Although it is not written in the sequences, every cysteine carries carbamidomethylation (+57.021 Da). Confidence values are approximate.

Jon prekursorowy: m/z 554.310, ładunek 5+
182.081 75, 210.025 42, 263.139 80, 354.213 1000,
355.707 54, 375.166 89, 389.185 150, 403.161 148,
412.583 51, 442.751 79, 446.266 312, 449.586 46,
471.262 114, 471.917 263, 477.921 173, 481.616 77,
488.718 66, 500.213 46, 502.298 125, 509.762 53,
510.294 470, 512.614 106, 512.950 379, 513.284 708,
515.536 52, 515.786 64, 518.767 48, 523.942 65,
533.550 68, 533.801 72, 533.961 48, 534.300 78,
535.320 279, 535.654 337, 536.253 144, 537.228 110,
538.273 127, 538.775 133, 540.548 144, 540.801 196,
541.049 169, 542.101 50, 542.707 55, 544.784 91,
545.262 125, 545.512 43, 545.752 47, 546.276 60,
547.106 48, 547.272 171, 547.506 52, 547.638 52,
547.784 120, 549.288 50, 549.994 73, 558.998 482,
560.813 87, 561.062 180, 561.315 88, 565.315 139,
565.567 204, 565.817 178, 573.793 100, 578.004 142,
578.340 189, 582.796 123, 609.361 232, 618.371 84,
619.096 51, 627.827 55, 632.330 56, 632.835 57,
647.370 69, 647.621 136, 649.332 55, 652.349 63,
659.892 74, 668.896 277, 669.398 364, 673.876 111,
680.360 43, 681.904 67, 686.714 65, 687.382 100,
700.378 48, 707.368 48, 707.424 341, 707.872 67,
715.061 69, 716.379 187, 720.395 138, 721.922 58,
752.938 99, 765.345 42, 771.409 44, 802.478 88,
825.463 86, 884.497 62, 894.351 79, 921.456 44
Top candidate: KAKRHTPGFIVTPAVAGPNDTVSKLY
Certainty: 90%
Could also be: n/a
Matched intensity: 39%; Bond coverage: 10 of 25; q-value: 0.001; Protein's organism: Chlamydomonas reinhardtii; Order taken from the database: K1-V11, P13-A14, P18-D20, S23-L25
Peak labels:
| m/z | ion |
|---|---|
| 182.081 | y1 |
| 355.707 | y6++ |
| 412.583 | b11+++ |
| 446.266 | b12+++ |
| 502.298 | b14+++ |
| 509.762 | y9-H2O++ |
| 510.294 | y4 |
| 518.767 | y9++ |
| 535.320 | b15+++ |
| 535.654 | b15+++ M+1 |
| 538.273 | y10-H2O++ |
| 538.775 | y10-NH3++ |
| 547.272 | y10++ |
| 558.998 | b16+++ |
| 573.793 | y11-H2O++ |
| 578.004 | b17+++ |
| 578.340 | b17+++ M+1 |
| 582.796 | y11++ |
| 609.361 | y5 |
| 618.371 | b11++ |
| 632.330 | y12++ |
| 632.835 | y12++ M+1 |
| 659.892 | b12-H2O++ |
| 668.896 | b12++ |
| 669.398 | b12++ M+1 |
| 686.714 | b20+++ |
| 707.368 | y14-H2O++ |
| 707.872 | y14-NH3++ |
| 716.379 | y14++ |
| 720.395 | b21+++ |
| 752.938 | b14++ |
| 802.478 | b15++ |
| 921.456 | y8-H2O |

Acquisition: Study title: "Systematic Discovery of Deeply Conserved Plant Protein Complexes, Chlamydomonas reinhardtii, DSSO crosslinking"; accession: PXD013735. Species sampled: Chlamydomonas reinhardtii. Experimental condition: run type: fraction series; strain: UTEX 90; material: whole-cell native extract; treatment: DSSO crosslinking (0.5 mM, 1 hour); extract: size exclusion chromatography fraction of native extract; fraction: SEC fraction 14. Protein digestion was performed with chymotrypsin. Instrument and fragmentation method: Orbitrap Fusion Lumos, CID.